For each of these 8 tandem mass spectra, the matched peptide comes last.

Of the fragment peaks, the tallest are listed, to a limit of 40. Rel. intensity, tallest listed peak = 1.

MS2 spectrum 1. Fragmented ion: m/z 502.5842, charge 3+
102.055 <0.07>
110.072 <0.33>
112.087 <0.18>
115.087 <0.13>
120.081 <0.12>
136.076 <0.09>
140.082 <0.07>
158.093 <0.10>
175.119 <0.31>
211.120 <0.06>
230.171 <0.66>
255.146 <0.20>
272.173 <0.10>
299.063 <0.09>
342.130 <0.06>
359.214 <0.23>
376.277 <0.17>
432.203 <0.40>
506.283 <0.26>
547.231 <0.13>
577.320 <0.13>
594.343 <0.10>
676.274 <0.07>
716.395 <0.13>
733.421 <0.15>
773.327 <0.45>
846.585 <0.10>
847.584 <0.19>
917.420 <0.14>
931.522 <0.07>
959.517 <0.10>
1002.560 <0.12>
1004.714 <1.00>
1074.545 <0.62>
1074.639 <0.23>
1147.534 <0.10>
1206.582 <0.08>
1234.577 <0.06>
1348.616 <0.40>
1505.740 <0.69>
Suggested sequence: (tmt)-EFARPEDC(cam)PR
Conf.: very high
Bonds covered: 9 of 9 | Order not shown by the fragments: none
Marked peaks:
102.055 <0.07> [immonium E]
110.072 <0.33> [n/a]
112.087 <0.18> [immonium R-NH3]
115.087 <0.13> [n/a]
120.081 <0.12> [immonium F]
136.076 <0.09> [n/a]
140.082 <0.07> [n/a]
158.093 <0.10> [y1-NH3]
175.119 <0.31> [y1]
211.120 <0.06> [n/a]
230.171 <0.66> [tag ion]
255.146 <0.20> [y2-NH3]
272.173 <0.10> [y2]
299.063 <0.09> [n/a]
342.130 <0.06> [internal PED]
359.214 <0.23> [b1]
376.277 <0.17> [n/a]
432.203 <0.40> [y3]
506.283 <0.26> [b2]
547.231 <0.13> [y4]
577.320 <0.13> [b3]
594.343 <0.10> [n/a]
676.274 <0.07> [y5]
716.395 <0.13> [b4-NH3]
733.421 <0.15> [b4]
773.327 <0.45> [y6]
846.585 <0.10> [n/a]
847.584 <0.19> [n/a]
917.420 <0.14> [n/a]
931.522 <0.07> [a6]
959.517 <0.10> [b6]
1002.560 <0.12> [n/a]
1004.714 <1.00> [n/a]
1074.545 <0.62> [b7]
1074.639 <0.23> [n/a]
1147.534 <0.10> [y9]
1206.582 <0.08> [a8]
1234.577 <0.06> [b8]
1348.616 <0.40> [n/a]
1505.740 <0.69> [parent]

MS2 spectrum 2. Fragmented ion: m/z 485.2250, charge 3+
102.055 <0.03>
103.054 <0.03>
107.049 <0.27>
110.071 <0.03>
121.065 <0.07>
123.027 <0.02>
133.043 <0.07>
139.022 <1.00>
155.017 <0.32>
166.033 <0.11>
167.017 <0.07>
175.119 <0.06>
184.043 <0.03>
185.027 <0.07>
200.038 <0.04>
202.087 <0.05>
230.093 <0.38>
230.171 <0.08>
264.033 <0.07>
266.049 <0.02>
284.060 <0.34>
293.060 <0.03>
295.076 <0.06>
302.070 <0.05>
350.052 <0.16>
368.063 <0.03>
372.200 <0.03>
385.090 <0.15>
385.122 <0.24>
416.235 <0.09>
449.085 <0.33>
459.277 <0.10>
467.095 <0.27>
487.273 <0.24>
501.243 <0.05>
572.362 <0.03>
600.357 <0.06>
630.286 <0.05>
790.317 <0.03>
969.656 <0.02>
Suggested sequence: (tmt)-EGALC(cam)EENM(ox)R
Conf.: high
Bonds covered: 4 of 9 | Order not shown by the fragments: E1-G2, C5-M9
Marked peaks:
102.055 <0.03> [immonium E]
103.054 <0.03> [n/a]
107.049 <0.27> [n/a]
110.071 <0.03> [n/a]
121.065 <0.07> [n/a]
123.027 <0.02> [n/a]
133.043 <0.07> [immonium C(cam)]
139.022 <1.00> [n/a]
155.017 <0.32> [n/a]
166.033 <0.11> [n/a]
167.017 <0.07> [n/a]
175.119 <0.06> [y1]
184.043 <0.03> [n/a]
185.027 <0.07> [n/a]
200.038 <0.04> [n/a]
202.087 <0.05> [n/a]
230.093 <0.38> [n/a]
230.171 <0.08> [tag ion]
264.033 <0.07> [n/a]
266.049 <0.02> [n/a]
284.060 <0.34> [n/a]
293.060 <0.03> [n/a]
295.076 <0.06> [n/a]
302.070 <0.05> [n/a]
350.052 <0.16> [n/a]
368.063 <0.03> [n/a]
372.200 <0.03> [y3-CH4SO]
385.090 <0.15> [n/a]
385.122 <0.24> [n/a]
416.235 <0.09> [b2]
449.085 <0.33> [n/a]
459.277 <0.10> [a3]
467.095 <0.27> [n/a]
487.273 <0.24> [b3]
501.243 <0.05> [y4-CH4SO]
572.362 <0.03> [a4]
600.357 <0.06> [b4]
630.286 <0.05> [y5-CH4SO]
790.317 <0.03> [y6-CH4SO]
969.656 <0.02> [n/a]

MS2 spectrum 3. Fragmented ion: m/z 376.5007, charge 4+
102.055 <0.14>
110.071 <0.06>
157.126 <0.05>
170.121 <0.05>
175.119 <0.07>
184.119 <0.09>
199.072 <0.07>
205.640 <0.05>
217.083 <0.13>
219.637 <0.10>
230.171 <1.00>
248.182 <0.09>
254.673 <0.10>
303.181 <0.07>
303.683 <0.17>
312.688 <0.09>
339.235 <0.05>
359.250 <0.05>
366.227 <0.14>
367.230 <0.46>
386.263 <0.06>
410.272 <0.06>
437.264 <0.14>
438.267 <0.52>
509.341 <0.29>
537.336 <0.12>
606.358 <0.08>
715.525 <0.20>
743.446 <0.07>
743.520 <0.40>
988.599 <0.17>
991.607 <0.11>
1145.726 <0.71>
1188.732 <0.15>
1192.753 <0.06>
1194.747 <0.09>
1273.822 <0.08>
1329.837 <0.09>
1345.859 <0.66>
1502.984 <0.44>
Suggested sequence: (tmt)-VGK(tmt)PMRK(tmt)
Conf.: high
Bonds covered: 2 of 6 | Order not shown by the fragments: V1-G2, P4-K7
Marked peaks:
102.055 <0.14> [n/a]
110.071 <0.06> [n/a]
157.126 <0.05> [n/a]
170.121 <0.05> [n/a]
175.119 <0.07> [n/a]
184.119 <0.09> [n/a]
199.072 <0.07> [n/a]
205.640 <0.05> [n/a]
217.083 <0.13> [n/a]
219.637 <0.10> [n/a]
230.171 <1.00> [tag ion]
248.182 <0.09> [n/a]
254.673 <0.10> [n/a]
303.181 <0.07> [n/a]
303.683 <0.17> [n/a]
312.688 <0.09> [n/a]
339.235 <0.05> [n/a]
359.250 <0.05> [y1-NH3]
366.227 <0.14> [n/a]
367.230 <0.46> [n/a]
386.263 <0.06> [b2]
410.272 <0.06> [n/a]
437.264 <0.14> [n/a]
438.267 <0.52> [n/a]
509.341 <0.29> [n/a]
537.336 <0.12> [n/a]
606.358 <0.08> [n/a]
715.525 <0.20> [a3]
743.446 <0.07> [y4-NH3]
743.520 <0.40> [b3]
988.599 <0.17> [n/a]
991.607 <0.11> [n/a]
1145.726 <0.71> [n/a]
1188.732 <0.15> [n/a]
1192.753 <0.06> [n/a]
1194.747 <0.09> [n/a]
1273.822 <0.08> [n/a]
1329.837 <0.09> [n/a]
1345.859 <0.66> [n/a]
1502.984 <0.44> [parent]

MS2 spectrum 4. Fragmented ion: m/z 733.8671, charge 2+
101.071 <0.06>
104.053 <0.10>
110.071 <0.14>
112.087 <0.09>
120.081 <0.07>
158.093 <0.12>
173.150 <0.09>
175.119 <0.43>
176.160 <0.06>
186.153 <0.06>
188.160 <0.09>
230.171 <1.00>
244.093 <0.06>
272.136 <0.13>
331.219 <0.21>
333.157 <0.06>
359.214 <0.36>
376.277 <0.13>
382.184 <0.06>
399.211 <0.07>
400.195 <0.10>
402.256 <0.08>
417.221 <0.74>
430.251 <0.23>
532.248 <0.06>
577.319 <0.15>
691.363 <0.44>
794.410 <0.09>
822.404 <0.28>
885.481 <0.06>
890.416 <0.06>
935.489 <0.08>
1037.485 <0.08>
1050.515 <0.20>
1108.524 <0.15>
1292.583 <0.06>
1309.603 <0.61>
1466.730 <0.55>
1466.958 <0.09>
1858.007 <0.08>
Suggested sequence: (tmt)-EAFNMIDQNR
Conf.: very high
Bonds covered: 8 of 9 | Order not shown by the fragments: Q8-N9
Marked peaks:
101.071 <0.06> [immonium Q]
104.053 <0.10> [immonium M]
110.071 <0.14> [n/a]
112.087 <0.09> [immonium R-NH3]
120.081 <0.07> [immonium F]
158.093 <0.12> [y1-NH3]
173.150 <0.09> [n/a]
175.119 <0.43> [y1]
176.160 <0.06> [n/a]
186.153 <0.06> [n/a]
188.160 <0.09> [n/a]
230.171 <1.00> [tag ion]
244.093 <0.06> [internal DQ]
272.136 <0.13> [y2-NH3]
331.219 <0.21> [a1]
333.157 <0.06> [internal AFN]
359.214 <0.36> [b1]
376.277 <0.13> [n/a]
382.184 <0.06> [n/a]
399.211 <0.07> [y3-H2O]
400.195 <0.10> [y3-NH3]
402.256 <0.08> [a2]
417.221 <0.74> [y3]
430.251 <0.23> [b2]
532.248 <0.06> [y4]
577.319 <0.15> [b3]
691.363 <0.44> [b4]
794.410 <0.09> [a5]
822.404 <0.28> [b5]
885.481 <0.06> [n/a]
890.416 <0.06> [y7]
935.489 <0.08> [b6]
1037.485 <0.08> [y8]
1050.515 <0.20> [b7]
1108.524 <0.15> [y9]
1292.583 <0.06> [n/a]
1309.603 <0.61> [n/a]
1466.730 <0.55> [parent]
1466.958 <0.09> [n/a]
1858.007 <0.08> [n/a]

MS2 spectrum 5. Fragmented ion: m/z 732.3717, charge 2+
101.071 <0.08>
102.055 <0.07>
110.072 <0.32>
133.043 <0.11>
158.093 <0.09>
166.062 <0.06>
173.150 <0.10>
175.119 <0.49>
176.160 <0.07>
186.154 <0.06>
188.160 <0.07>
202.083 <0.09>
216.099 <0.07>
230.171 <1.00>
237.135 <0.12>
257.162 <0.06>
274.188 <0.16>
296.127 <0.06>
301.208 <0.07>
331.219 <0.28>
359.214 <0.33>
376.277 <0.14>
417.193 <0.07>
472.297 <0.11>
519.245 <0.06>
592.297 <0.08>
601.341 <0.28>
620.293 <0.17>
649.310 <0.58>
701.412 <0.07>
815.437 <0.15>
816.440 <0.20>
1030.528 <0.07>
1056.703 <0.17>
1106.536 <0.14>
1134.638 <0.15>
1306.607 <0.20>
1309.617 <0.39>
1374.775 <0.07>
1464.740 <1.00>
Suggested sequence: (tmt)-ELEVDSQC(cam)VR
Conf.: very high
Bonds covered: 7 of 9 | Order not shown by the fragments: V4-D5, S6-Q7
Marked peaks:
101.071 <0.08> [immonium Q]
102.055 <0.07> [immonium E]
110.072 <0.32> [n/a]
133.043 <0.11> [immonium C(cam)]
158.093 <0.09> [y1-NH3]
166.062 <0.06> [n/a]
173.150 <0.10> [n/a]
175.119 <0.49> [y1]
176.160 <0.07> [n/a]
186.154 <0.06> [n/a]
188.160 <0.07> [n/a]
202.083 <0.09> [n/a]
216.099 <0.07> [n/a]
230.171 <1.00> [tag ion]
237.135 <0.12> [n/a]
257.162 <0.06> [y2-NH3]
274.188 <0.16> [y2]
296.127 <0.06> [n/a]
301.208 <0.07> [n/a]
331.219 <0.28> [a1]
359.214 <0.33> [b1]
376.277 <0.14> [n/a]
417.193 <0.07> [y3-NH3]
472.297 <0.11> [b2]
519.245 <0.06> [n/a]
592.297 <0.08> [n/a]
601.341 <0.28> [b3]
620.293 <0.17> [n/a]
649.310 <0.58> [y5]
701.412 <0.07> [n/a]
815.437 <0.15> [b5]
816.440 <0.20> [n/a]
1030.528 <0.07> [b7]
1056.703 <0.17> [n/a]
1106.536 <0.14> [n/a]
1134.638 <0.15> [n/a]
1306.607 <0.20> [n/a]
1309.617 <0.39> [n/a]
1374.775 <0.07> [n/a]
1464.740 <1.00> [n/a]

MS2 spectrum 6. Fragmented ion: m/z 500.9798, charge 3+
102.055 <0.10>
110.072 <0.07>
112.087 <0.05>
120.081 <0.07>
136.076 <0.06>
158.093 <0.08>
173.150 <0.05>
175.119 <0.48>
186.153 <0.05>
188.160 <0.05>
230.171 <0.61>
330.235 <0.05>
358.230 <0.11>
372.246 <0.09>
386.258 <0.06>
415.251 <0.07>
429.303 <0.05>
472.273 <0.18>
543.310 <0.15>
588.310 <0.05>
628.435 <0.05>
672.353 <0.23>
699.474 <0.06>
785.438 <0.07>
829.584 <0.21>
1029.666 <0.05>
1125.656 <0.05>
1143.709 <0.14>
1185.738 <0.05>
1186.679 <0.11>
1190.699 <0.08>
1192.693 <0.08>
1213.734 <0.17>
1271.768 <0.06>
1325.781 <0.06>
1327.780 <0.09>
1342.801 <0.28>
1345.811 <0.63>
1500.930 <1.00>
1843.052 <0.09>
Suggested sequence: (tmt)-QNAELAK(tmt)LR
Conf.: very high
Bonds covered: 7 of 8 | Order not shown by the fragments: A6-K7
Marked peaks:
102.055 <0.10> [immonium E]
110.072 <0.07> [n/a]
112.087 <0.05> [immonium R-NH3]
120.081 <0.07> [n/a]
136.076 <0.06> [n/a]
158.093 <0.08> [y1-NH3]
173.150 <0.05> [n/a]
175.119 <0.48> [y1]
186.153 <0.05> [n/a]
188.160 <0.05> [n/a]
230.171 <0.61> [tag ion]
330.235 <0.05> [a1]
358.230 <0.11> [b1]
372.246 <0.09> [n/a]
386.258 <0.06> [n/a]
415.251 <0.07> [n/a]
429.303 <0.05> [n/a]
472.273 <0.18> [b2]
543.310 <0.15> [b3]
588.310 <0.05> [n/a]
628.435 <0.05> [y3-NH3]
672.353 <0.23> [b4]
699.474 <0.06> [y4-NH3]
785.438 <0.07> [b5]
829.584 <0.21> [y5]
1029.666 <0.05> [y7]
1125.656 <0.05> [n/a]
1143.709 <0.14> [y8]
1185.738 <0.05> [a7]
1186.679 <0.11> [n/a]
1190.699 <0.08> [n/a]
1192.693 <0.08> [n/a]
1213.734 <0.17> [b7]
1271.768 <0.06> [n/a]
1325.781 <0.06> [n/a]
1327.780 <0.09> [n/a]
1342.801 <0.28> [n/a]
1345.811 <0.63> [n/a]
1500.930 <1.00> [parent]
1843.052 <0.09> [n/a]

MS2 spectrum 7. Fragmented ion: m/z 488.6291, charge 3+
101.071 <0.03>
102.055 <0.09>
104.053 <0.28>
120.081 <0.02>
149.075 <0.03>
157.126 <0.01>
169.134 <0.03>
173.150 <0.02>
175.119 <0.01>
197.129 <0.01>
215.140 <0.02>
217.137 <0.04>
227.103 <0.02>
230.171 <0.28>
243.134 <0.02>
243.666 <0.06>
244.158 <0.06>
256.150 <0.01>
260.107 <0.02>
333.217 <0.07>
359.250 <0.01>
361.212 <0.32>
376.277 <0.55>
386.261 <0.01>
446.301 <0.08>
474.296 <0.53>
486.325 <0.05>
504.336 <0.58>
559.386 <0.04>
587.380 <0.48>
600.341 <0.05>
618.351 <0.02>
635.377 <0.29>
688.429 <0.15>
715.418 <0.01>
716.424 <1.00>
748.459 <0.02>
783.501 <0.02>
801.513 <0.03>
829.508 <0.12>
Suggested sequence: (tmt)-MILEIMQK(tmt)
Conf.: very high
Bonds covered: 7 of 7 | Order not shown by the fragments: none
Marked peaks:
101.071 <0.03> [immonium Q]
102.055 <0.09> [immonium E]
104.053 <0.28> [immonium M]
120.081 <0.02> [n/a]
149.075 <0.03> [n/a]
157.126 <0.01> [n/a]
169.134 <0.03> [n/a]
173.150 <0.02> [n/a]
175.119 <0.01> [n/a]
197.129 <0.01> [n/a]
215.140 <0.02> [internal LE-CO]
217.137 <0.04> [n/a]
227.103 <0.02> [n/a]
230.171 <0.28> [tag ion]
243.134 <0.02> [internal LE]
243.666 <0.06> [n/a]
244.158 <0.06> [y2-NH3++]
256.150 <0.01> [n/a]
260.107 <0.02> [internal MQ]
333.217 <0.07> [a1]
359.250 <0.01> [y1-NH3]
361.212 <0.32> [b1]
376.277 <0.55> [y1]
386.261 <0.01> [n/a]
446.301 <0.08> [a2]
474.296 <0.53> [b2]
486.325 <0.05> [y2-H2O]
504.336 <0.58> [y2]
559.386 <0.04> [a3]
587.380 <0.48> [b3]
600.341 <0.05> [n/a]
618.351 <0.02> [y3-NH3]
635.377 <0.29> [y3]
688.429 <0.15> [a4]
715.418 <0.01> [n/a]
716.424 <1.00> [b4]
748.459 <0.02> [y4]
783.501 <0.02> [n/a]
801.513 <0.03> [a5]
829.508 <0.12> [b5]

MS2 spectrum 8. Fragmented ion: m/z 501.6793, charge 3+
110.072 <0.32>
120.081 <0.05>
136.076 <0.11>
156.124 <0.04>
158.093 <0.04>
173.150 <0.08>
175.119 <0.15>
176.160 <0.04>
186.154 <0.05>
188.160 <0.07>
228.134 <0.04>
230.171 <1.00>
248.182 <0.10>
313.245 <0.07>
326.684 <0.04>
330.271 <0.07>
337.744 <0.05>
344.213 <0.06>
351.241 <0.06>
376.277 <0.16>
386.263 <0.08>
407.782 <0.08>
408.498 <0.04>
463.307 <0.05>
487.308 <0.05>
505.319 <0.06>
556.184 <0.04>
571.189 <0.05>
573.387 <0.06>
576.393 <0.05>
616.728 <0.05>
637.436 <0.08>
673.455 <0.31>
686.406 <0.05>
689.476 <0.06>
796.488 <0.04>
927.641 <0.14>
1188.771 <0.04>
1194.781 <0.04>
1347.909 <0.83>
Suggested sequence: (tmt)-NIK(tmt)IISK(tmt)
Conf.: high
Bonds covered: 5 of 6 | Order not shown by the fragments: I2-K3
Marked peaks:
110.072 <0.32> [n/a]
120.081 <0.05> [n/a]
136.076 <0.11> [n/a]
156.124 <0.04> [n/a]
158.093 <0.04> [n/a]
173.150 <0.08> [n/a]
175.119 <0.15> [n/a]
176.160 <0.04> [n/a]
186.154 <0.05> [n/a]
188.160 <0.07> [n/a]
228.134 <0.04> [n/a]
230.171 <1.00> [tag ion]
248.182 <0.10> [n/a]
313.245 <0.07> [n/a]
326.684 <0.04> [n/a]
330.271 <0.07> [n/a]
337.744 <0.05> [n/a]
344.213 <0.06> [b1]
351.241 <0.06> [n/a]
376.277 <0.16> [y1]
386.263 <0.08> [n/a]
407.782 <0.08> [b3++]
408.498 <0.04> [n/a]
463.307 <0.05> [y2]
487.308 <0.05> [n/a]
505.319 <0.06> [n/a]
556.184 <0.04> [n/a]
571.189 <0.05> [n/a]
573.387 <0.06> [n/a]
576.393 <0.05> [y3]
616.728 <0.05> [n/a]
637.436 <0.08> [n/a]
673.455 <0.31> [n/a]
686.406 <0.05> [n/a]
689.476 <0.06> [y4]
796.488 <0.04> [n/a]
927.641 <0.14> [b4]
1188.771 <0.04> [n/a]
1194.781 <0.04> [n/a]
1347.909 <0.83> [n/a]

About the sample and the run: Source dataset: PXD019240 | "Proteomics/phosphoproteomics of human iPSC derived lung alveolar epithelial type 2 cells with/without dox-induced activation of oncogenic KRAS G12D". This sample is of Homo sapiens origin. The enzyme used for digestion was trypsin. The instrument in this experiment was Q Exactive HF-X. Fragment peaks have been charge-reduced to 1+ wherever their charge could be determined.